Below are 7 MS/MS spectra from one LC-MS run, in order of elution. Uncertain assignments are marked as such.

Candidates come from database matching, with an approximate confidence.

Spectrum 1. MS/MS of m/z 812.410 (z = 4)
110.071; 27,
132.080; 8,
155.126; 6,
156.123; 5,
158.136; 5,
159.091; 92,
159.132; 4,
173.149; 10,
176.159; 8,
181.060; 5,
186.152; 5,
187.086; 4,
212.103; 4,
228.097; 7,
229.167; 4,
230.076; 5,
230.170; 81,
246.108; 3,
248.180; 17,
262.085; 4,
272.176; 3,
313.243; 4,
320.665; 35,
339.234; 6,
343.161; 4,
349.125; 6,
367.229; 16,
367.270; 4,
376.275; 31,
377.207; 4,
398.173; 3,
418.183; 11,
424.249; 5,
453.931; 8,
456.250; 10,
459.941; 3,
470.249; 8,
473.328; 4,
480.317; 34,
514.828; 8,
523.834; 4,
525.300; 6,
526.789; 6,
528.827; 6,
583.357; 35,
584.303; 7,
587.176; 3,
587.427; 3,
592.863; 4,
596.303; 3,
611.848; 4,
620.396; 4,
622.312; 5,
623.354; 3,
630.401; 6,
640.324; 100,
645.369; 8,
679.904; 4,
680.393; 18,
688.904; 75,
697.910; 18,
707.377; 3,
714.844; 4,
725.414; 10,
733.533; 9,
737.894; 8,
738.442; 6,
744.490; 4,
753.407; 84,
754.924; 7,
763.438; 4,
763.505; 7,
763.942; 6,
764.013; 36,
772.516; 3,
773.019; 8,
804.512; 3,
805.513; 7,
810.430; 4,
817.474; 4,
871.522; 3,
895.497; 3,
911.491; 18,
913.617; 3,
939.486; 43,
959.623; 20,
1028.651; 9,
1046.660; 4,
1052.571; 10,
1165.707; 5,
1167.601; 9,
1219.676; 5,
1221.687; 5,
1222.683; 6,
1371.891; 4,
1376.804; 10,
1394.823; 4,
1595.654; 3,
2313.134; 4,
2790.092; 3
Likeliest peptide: [TMT6plex]-HGTDLWIDNM[Oxidation]SSAVPNHS[Phospho]PEK[TMT6plex]K[TMT6plex] - firm
Monoisotopic mass: 3245.6149 Da; Source protein: ADP-ribosylation factor GTPase-activating protein 2 (ARFGAP2, Q8N6H7); Species: Homo sapiens
Fragment matches: imm(H) at 110.071; imm(W) at 159.091; int PN at 212.103; int SSA-H2O at 228.097; int DN at 230.076; intact tag at 230.170; int SSA at 246.108; int NM[Oxidation] at 262.085; b4²⁺ at 320.665; a1 at 339.234; int IDN at 343.161; b1 at 367.229; y2²⁺ at 367.270; y1 at 376.275; b5²⁺ at 377.207; b2 at 424.249; b6²⁺ at 470.249; y4²⁺ at 480.317; y5-H3PO4²⁺ at 514.828; b3 at 525.300; b7²⁺ at 526.789; y6-H3PO4²⁺ at 583.357; b8²⁺ at 584.303; b4-H2O at 622.312; b4 at 640.324; y8-H3PO4²⁺ at 688.904; b10²⁺ at 714.844; a5 at 725.414; y2 at 733.533; y8²⁺ at 737.894; y9-H3PO4²⁺ at 738.442; b5 at 753.407; y11-H3PO4²⁺ at 817.474; a6 at 911.491; b6 at 939.486; y4 at 959.623; y5-H3PO4 at 1028.651; b7 at 1052.571; y6-H3PO4 at 1165.707; b8 at 1167.601; y8-H3PO4 at 1376.804

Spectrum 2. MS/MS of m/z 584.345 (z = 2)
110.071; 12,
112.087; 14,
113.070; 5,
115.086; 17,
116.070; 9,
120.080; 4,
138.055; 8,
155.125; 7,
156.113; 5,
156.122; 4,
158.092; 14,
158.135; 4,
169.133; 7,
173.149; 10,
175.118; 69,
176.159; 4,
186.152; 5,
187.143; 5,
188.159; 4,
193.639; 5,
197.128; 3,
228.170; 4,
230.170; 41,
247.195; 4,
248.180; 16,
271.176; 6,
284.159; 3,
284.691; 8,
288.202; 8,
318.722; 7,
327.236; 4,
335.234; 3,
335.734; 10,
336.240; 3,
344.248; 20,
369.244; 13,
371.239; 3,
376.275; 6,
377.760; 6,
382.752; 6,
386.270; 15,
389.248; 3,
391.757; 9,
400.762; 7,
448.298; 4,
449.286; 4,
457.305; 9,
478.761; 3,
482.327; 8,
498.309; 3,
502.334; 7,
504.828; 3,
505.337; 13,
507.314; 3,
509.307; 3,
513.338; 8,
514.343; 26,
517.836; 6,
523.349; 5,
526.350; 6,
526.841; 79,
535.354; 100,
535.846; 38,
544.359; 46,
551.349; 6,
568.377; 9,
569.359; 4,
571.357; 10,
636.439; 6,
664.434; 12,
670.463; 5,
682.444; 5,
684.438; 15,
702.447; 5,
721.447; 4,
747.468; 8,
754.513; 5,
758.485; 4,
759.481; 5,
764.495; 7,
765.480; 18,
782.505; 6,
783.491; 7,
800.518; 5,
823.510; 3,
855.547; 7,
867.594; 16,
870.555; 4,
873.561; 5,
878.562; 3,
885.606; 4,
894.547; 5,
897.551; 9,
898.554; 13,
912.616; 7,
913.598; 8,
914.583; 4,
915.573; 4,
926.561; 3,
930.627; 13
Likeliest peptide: [TMT6plex]-RLS[Phospho]LTLR - good; alternatively [TMT6plex]-RLSLT[Phospho]LR - speculative
Monoisotopic mass: 1166.6739 Da; Source protein: Cyclin-dependent kinase 17 (CDK17, Q00537); Species: Homo sapiens
Fragment matches (top candidate): imm(R-NH3) at 112.087; y1-NH3 at 158.092; y1 at 175.118; intact tag at 230.170; y2-NH3 at 271.176; y2 at 288.202; y3-H2O at 371.239; b1 at 386.270; y3 at 389.248; b5-H3PO4²⁺ at 391.757; b6-H3PO4²⁺ at 448.298; b2-NH3 at 482.327; y4 at 502.334; prec-H3PO4²⁺ at 535.354; b3-H3PO4 at 568.377; y5-H3PO4 at 571.357; y6-H3PO4 at 684.438; b5-H3PO4 at 782.505

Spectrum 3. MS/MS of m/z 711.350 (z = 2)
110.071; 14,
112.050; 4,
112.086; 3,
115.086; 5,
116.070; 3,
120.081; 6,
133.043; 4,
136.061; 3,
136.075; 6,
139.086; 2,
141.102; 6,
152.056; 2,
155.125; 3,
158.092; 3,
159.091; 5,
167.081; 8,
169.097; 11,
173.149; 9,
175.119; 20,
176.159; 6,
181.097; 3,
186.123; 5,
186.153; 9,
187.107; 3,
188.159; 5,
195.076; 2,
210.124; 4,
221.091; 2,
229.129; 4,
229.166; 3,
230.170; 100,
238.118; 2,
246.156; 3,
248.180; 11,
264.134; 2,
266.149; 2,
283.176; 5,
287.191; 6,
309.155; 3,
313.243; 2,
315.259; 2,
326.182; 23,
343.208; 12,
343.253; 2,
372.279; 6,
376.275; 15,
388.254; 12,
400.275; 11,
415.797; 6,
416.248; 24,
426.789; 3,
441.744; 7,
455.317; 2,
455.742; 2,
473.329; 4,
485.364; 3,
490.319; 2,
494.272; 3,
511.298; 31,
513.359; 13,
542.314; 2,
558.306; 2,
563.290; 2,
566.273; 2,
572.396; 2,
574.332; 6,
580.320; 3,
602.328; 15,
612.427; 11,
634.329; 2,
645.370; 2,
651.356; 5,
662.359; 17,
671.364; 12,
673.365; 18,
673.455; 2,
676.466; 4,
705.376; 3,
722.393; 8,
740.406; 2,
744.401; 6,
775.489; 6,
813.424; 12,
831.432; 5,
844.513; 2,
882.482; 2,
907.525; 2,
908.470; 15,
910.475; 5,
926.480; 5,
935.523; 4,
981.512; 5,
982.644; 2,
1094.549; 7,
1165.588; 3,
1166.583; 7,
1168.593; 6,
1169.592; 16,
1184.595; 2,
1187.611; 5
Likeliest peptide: [TMT6plex]-WWAAS[Phospho]PAPAR - firm
Monoisotopic mass: 1420.6856 Da; Source protein: LEM domain-containing protein 2 (LEMD2, Q8NC56); Species: Homo sapiens
Fragment matches: imm(R-NH3) at 112.086; y1-NH3 at 158.092; imm(W) at 159.091; y1 at 175.119; y2-NH3 at 229.129; intact tag at 230.170; y2 at 246.156; int PAP at 266.149; y3-NH3 at 326.182; y3 at 343.208; a1 at 388.254; b1 at 416.248; y5-NH3 at 494.272; y5 at 511.298; a2 at 574.332; y6-H3PO4 at 580.320; b2 at 602.328; a3 at 645.370; y7-H3PO4 at 651.356; prec-H3PO4²⁺ at 662.359; b3 at 673.365; y8-H3PO4 at 722.393; b4 at 744.401; b5-H3PO4 at 813.424; y9-H3PO4 at 908.470; b6-H3PO4 at 910.475; b7-H3PO4 at 981.512

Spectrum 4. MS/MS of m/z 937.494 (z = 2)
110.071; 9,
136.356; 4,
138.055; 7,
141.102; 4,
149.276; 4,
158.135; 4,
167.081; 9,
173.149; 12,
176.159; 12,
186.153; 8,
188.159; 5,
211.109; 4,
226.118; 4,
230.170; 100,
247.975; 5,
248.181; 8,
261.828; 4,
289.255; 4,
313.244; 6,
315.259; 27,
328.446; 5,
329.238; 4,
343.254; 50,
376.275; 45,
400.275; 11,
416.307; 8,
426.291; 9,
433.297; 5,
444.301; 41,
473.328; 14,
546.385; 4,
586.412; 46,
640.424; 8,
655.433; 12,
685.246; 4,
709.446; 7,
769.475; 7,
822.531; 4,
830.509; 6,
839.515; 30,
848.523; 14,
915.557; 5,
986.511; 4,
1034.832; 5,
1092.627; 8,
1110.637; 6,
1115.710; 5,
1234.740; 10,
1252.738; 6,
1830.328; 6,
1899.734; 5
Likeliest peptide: [TMT6plex]-LTPVS[Phospho]LSNS[Phospho]PIK[TMT6plex] - good; alternatively [TMT6plex]-LTPVSLS[Phospho]NS[Phospho]PIK[TMT6plex] - speculative
Monoisotopic mass: 1872.9769 Da; Source protein: Transcriptional regulator ATRX (ATRX, P46100); Species: Homo sapiens
Fragment matches (top candidate): intact tag at 230.170; a1 at 315.259; b1 at 343.254; y1 at 376.275; a2 at 416.307; b2-H2O at 426.291; b2 at 444.301; y3 at 586.412; b4 at 640.424; y4-H3PO4 at 655.433; b5-H3PO4 at 709.446; y5-H3PO4 at 769.475; b6-H3PO4 at 822.531

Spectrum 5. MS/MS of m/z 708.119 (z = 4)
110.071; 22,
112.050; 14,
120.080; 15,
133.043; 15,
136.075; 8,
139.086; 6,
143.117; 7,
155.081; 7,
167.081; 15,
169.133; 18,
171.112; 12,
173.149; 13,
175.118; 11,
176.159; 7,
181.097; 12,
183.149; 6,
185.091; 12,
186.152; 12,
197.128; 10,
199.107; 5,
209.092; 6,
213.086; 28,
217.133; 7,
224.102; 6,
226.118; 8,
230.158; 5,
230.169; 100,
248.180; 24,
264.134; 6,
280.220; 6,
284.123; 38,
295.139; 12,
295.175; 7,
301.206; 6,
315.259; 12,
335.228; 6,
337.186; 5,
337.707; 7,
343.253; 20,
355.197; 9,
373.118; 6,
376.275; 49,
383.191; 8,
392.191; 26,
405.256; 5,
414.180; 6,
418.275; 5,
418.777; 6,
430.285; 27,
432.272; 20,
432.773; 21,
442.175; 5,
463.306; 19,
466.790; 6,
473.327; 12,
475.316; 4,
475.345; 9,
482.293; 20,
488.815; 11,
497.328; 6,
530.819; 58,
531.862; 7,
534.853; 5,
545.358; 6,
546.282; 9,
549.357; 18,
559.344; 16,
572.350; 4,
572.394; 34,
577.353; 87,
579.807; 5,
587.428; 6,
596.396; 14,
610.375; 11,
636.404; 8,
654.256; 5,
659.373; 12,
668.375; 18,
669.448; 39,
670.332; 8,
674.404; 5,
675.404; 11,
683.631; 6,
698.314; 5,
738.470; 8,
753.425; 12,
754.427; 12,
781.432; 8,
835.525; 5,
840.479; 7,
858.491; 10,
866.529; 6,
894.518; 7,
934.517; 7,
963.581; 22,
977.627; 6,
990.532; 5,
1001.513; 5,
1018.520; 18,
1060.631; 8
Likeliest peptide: [TMT6plex]-ISFPPSC[Carbamidomethyl]PDAVVATPPGAS[Phospho]PPVK[TMT6plex] - firm
Monoisotopic mass: 2828.4589 Da; Source protein: Actin filament-associated protein 1-like 2 (AFAP1L2, Q8N4X5); Species: Homo sapiens
Fragment matches: imm(F) at 120.080; imm(C(cam)) at 133.043; int PGA at 226.118; intact tag at 230.169; int PDA at 284.123; a1 at 315.259; y4²⁺ at 335.228; b1 at 343.253; int C[Carbamidomethyl]PD at 373.118; y1 at 376.275; int PDAV at 383.191; y6-H3PO4²⁺ at 405.256; b2 at 430.285; int PPSC[Carbamidomethyl] at 442.175; y2 at 475.345; y8-H3PO4²⁺ at 482.293; y9-H3PO4²⁺ at 530.819; a3 at 549.357; b3-H2O at 559.344; y3 at 572.394; b3 at 577.353; y9²⁺ at 579.807; int PPSC[Carbamidomethyl]PD at 654.256; y4 at 669.448; b4 at 674.404; prec-H3PO4⁴⁺ at 683.631; y5-H3PO4 at 738.470; b6-H2O at 840.479; b6 at 858.491; y7-H3PO4 at 866.529; y8-H3PO4 at 963.581; a7 at 990.532; b7 at 1018.520; y9-H3PO4 at 1060.631

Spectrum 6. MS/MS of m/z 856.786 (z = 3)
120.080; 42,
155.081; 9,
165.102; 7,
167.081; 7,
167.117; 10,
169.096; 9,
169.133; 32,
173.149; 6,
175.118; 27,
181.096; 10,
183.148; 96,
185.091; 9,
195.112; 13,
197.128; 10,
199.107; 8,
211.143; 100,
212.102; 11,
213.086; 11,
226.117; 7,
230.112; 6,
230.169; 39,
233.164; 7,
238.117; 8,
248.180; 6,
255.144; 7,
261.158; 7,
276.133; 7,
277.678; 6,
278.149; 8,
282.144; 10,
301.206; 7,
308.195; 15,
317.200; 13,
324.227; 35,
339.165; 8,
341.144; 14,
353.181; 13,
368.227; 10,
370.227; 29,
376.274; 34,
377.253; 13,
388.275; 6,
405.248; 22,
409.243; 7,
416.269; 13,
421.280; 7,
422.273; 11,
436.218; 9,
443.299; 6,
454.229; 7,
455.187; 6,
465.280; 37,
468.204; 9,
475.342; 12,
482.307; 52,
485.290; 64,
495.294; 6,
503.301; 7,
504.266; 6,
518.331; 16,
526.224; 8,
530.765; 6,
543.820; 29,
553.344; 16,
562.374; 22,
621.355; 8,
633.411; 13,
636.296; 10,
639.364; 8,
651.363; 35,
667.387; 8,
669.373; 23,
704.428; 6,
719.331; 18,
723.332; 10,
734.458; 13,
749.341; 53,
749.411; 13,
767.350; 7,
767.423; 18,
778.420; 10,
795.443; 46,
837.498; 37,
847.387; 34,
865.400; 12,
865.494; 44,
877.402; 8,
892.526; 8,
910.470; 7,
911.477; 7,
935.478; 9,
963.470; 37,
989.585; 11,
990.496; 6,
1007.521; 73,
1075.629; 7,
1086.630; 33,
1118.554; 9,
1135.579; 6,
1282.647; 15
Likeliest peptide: [TMT6plex]-SVS[Phospho]PSPVPLLFQPDQNAPPIR - fair; alternatively [TMT6plex]-SVSPS[Phospho]PVPLLFQPDQNAPPIR - speculative
Fragment matches (top candidate): imm(F) at 120.080; y1 at 175.118; intact tag at 230.169; int PSP at 282.144; int PPI at 308.195; b1 at 317.200; int PLL at 324.227; int QPD at 341.144; y3-NH3 at 368.227; a2 at 388.275; b2 at 416.269; int PDQN at 455.187; y4-NH3 at 465.280; y4 at 482.307; b3-H3PO4 at 485.290; y9²⁺ at 504.266; int PDQNA at 526.224; y5 at 553.344; y6 at 667.387; b5-H3PO4 at 669.373; b5-H2O at 749.341; b5 at 767.350; y7-NH3 at 778.420; y7 at 795.443; b7-H3PO4 at 865.494; y8 at 910.470; y8+i at 911.477; a7 at 935.478; b7 at 963.470; y9-NH3 at 990.496; y9 at 1007.521; b9-H3PO4 at 1075.629; y10-NH3 at 1118.554; y10 at 1135.579; y11 at 1282.647

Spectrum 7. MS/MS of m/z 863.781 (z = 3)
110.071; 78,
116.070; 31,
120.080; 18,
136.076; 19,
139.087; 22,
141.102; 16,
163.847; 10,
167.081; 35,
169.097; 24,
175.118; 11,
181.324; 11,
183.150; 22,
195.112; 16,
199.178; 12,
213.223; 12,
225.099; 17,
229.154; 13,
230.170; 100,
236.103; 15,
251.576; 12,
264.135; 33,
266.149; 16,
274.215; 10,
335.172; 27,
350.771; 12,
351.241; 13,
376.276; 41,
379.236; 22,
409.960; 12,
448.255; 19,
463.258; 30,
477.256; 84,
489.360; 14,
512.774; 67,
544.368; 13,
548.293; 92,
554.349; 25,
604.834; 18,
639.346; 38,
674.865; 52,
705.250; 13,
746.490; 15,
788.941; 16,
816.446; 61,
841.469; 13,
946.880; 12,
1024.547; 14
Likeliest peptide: [TMT6plex]-NPLFDHAALS[Phospho]APLPAPSSPPALP - fair; alternatively [TMT6plex]-NPLFDHAALSAPLPAPSS[Phospho]PPALP - speculative
Source protein: Neural proliferation differentiation and control protein 1 (NPDC1, Q9NQX5); Species: Homo sapiens
Fragment matches (top candidate): imm(H) at 110.071; y1 at 116.070; imm(F) at 120.080; int AP-CO at 141.102; int AP at 169.097; int PP at 195.112; y2 at 229.154; intact tag at 230.170; int PAP at 266.149; y4-H2O at 379.236; b6²⁺ at 477.256; b7²⁺ at 512.774; b8²⁺ at 548.293; b3 at 554.349; b9²⁺ at 604.834; b10-H3PO4²⁺ at 639.346; b11-H3PO4²⁺ at 674.865; b5 at 816.446; b7 at 1024.547

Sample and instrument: The sample analysed here came from Homo sapiens. The digest was prepared with trypsin. Note that the instrument was Q Exactive.